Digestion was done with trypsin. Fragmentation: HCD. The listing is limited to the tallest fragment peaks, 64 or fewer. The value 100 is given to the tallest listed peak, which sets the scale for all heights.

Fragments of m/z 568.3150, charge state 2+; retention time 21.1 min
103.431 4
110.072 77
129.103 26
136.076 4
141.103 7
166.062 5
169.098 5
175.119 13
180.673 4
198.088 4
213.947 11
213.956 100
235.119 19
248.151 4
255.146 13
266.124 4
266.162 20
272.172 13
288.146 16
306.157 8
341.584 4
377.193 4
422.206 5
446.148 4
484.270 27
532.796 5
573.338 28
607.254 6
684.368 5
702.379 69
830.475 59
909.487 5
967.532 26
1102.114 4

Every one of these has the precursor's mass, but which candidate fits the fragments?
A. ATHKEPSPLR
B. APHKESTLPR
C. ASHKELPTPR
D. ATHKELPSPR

Answer: B, APHKESTLPR. Matched b and y ion counts: 2 for A, 10 for B, 3 for C and 3 for D.

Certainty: 99%
Labelled peaks:
- 110.072: immonium H
- 141.103: a2
- 169.098: b2
- 175.119: y1
- 235.119: internal-PH
- 255.146: y2-NH3
- 266.162: internal-HK
- 272.172: y2
- 288.146: b3-H2O
- 306.157: b3
- 484.270: y8++
- 532.796: y9++
- 573.338: y5
- 684.368: y6-H2O
- 702.379: y6
- 830.475: y7
- 967.532: y8